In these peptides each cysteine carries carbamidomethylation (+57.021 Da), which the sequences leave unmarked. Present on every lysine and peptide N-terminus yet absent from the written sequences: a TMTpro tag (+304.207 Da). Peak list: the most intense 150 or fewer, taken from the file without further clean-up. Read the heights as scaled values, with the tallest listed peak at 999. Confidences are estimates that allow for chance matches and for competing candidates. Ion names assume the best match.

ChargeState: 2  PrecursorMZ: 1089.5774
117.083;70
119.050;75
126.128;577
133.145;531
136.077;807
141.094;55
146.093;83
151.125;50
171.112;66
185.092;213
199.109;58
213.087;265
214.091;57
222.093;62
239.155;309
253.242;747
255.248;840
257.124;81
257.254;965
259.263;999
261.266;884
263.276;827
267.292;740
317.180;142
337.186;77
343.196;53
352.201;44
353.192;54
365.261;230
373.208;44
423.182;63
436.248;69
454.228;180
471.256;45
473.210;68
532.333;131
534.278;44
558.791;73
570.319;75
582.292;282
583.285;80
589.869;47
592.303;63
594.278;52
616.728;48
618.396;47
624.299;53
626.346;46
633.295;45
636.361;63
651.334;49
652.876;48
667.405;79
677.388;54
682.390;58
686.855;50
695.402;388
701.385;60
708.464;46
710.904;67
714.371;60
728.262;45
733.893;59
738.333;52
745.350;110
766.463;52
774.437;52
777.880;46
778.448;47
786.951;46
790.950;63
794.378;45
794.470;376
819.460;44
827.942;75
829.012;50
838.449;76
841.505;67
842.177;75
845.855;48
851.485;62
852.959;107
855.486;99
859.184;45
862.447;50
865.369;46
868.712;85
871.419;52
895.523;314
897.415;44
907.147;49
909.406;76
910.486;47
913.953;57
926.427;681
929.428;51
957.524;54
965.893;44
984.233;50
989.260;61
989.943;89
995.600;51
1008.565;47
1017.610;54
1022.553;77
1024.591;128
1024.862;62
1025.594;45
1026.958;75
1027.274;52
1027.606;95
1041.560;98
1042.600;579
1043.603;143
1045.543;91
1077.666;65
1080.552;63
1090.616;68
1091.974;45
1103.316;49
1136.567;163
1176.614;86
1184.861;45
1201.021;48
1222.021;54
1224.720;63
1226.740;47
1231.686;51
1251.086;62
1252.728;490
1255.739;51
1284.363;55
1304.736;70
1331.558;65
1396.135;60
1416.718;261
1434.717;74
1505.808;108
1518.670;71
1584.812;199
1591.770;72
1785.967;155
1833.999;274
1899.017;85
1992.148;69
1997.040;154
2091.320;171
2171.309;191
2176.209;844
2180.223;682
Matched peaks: 473.210 y3 +QYY, 926.427 y7, 1136.567 y9 +PI, 532.333 b2 +NL, 695.402 b3 +Y, 794.470 b4 +V, 895.523 b5 +T, 1042.600 b6 +F, 1252.728 b8 +PI, 1833.999 b13, 1997.040 b14 +Y, 909.406 y7-17, 677.388 b3-18, 1024.591 b6-18, 667.405 a3, 1080.552 precursor-18^2, 454.228 internal-PDLQ, 582.292 internal-PDLQQ, 745.350 internal-PDLQQY, 136.077 imm(Y), 126.128 reporter ion, 133.145 reporter ion, 1025.594 b6-18+i, 1043.603 b6+i
Suggested sequence: NLYVTFPIPDLQQYY
Chance of being right: 0.99
Alternative assignments: nothing close
Molecular formula: C99[13C]7H153N19[15N]2O28
Calculated monoisotopic mass: 2177.1369 Da
Error: +1.5 ppm
Bond coverage: 9 of 14
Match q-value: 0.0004
Cleavage: one end was not made by the enzyme
Order taken from the database: N1-L2, P7-I8, P9-Q12

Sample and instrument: This sample is of Cricetulus griseus origin. Protein digestion was performed with trypsin. The spectra were recorded on timsTOF Pro.